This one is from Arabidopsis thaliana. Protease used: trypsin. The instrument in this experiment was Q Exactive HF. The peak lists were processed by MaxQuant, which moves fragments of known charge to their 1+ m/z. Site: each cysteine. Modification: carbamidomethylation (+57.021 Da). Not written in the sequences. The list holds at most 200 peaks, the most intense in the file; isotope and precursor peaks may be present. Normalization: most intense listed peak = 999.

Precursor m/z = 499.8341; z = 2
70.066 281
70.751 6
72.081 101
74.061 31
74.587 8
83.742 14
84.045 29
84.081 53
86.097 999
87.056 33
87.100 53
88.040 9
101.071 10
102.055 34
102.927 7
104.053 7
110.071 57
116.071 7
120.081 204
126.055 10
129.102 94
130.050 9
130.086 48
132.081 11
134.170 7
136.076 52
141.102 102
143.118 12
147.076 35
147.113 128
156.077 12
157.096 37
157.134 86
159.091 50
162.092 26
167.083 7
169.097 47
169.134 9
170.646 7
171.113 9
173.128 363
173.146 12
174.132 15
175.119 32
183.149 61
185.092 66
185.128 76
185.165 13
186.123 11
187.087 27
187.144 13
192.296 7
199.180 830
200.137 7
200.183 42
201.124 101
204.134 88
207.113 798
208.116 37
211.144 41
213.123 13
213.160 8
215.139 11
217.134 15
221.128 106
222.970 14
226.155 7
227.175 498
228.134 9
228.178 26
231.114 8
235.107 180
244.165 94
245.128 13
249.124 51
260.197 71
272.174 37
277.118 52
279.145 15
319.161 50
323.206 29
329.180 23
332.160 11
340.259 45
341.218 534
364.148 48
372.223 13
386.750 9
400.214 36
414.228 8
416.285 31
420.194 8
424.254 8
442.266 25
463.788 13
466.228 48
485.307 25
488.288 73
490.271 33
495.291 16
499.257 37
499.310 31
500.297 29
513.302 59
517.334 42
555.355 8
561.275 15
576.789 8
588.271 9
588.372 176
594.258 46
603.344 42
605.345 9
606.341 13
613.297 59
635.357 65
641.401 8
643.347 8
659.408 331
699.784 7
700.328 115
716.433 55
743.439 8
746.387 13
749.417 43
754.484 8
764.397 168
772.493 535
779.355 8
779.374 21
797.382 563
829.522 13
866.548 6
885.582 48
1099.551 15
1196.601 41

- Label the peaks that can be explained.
  y1 (147.113); y2 (260.197); y4 (416.285); y5 (517.334); y6 (588.372); y7 (659.408); y8 (772.493); y8++ (386.750); y9 (885.582); b2 (227.175); b3 (340.259); y1-H2O (129.102); y1-NH3 (130.086); y7-H2O (641.401); y8-H2O (754.484); a2 (199.180); int. ATGV (329.180); imm V (72.081); imm T (74.061); imm K-NH3 (84.081); imm L/I (86.097); imm L/I M+1 (87.100); a2 M+1 (200.183); b2 M+1 (228.178)

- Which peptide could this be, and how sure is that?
  LLLAATGVLK, 99%

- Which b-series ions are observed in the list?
  b2 and b3.

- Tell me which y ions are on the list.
  y1, y2, y4, y5, y6, y7, y8 and y9.

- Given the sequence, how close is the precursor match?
  Calc. m/z 499.8341, error +0.1 ppm.

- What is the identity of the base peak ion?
  At m/z 86.097: imm L/I, corresponding to the immonium ion of leucine or isoleucine.